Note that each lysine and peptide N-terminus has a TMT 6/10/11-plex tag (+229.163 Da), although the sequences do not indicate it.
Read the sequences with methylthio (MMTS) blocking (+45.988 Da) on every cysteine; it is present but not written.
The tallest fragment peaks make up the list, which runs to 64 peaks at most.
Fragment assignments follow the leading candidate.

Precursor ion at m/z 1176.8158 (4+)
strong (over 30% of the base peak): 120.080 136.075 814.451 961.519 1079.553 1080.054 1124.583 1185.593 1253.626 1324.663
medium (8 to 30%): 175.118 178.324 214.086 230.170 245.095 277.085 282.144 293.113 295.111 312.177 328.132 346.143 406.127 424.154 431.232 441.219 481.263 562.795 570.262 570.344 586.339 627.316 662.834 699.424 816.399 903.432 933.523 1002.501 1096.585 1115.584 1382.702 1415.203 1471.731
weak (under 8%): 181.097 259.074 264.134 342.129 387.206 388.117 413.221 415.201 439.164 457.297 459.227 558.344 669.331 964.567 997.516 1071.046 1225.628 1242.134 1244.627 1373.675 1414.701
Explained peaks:
- 175.118: y1+
- 312.177: y2+
- 441.219: y3+
- 570.262: y4+
- 669.331: y5+
- 816.399: y6+
- 903.432: y7+
- 1002.501: y8+
- 1115.584: y9+
- 1244.627: y10+
- 1373.675: y11+
- 1079.553: y16++
- 1185.593: y18++
- 1242.134: y19++
- 1414.701: y22++
- 457.297: b2+
- 586.339: b3+
- 699.424: b4+
- 814.451: b5+
- 961.519: b6+
- 1124.583: b7+
- 1253.626: b8+
- 1324.663: b9+
- 1471.731: b10+
- 1071.046: y16-NH3++
- 1382.702: y22-CH4SO++
- 558.344: a3+
- 933.523: a6+
- 1096.585: a7+
- 1225.628: a8+
- 245.095: internal PM(ox)
- 259.074: internal M(ox)E-H2O
- 277.085: internal M(ox)E
- 293.113: internal YE
- 295.111: internal FM(ox)
- 328.132: internal PM(ox)T-H2O
- 346.143: internal PM(ox)T
- 388.117: internal M(ox)EE-H2O
- 406.127: internal M(ox)EE
- 424.154: internal FM(ox)E
- 459.227: internal PM(ox)TI
- 570.344: internal PDK
- 120.080: imm(F)
- 136.075: imm(Y)
- 230.170: tag ion
- 1080.054: y16++ M+1
- 1415.203: y22++ M+1
Sequence: LNEIDFYEAFM(ox)EEPM(ox)TIPDKPNSEEEIVSFVEEHR - 0.99
PTMs: oxidation on M11 and oxidation on M15
Explained intensity: 87%
Bonds covered: 24 of 34
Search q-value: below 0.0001
From protein: Calsequestrin-1 (Casq1, O09165)
Observed mass: 4703.234 Da

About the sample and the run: Organism(s): Mus musculus. Sample details: strain: C57BL/6J; material: quadriceps muscle; extract: TiO2 phosphopeptide enrichment (acetyl-lysine flow-through); sex: male; mixed groups: young, aged, aged + Corylin, pooled reference. Digested with trypsin. The instrument was Orbitrap Fusion Lumos.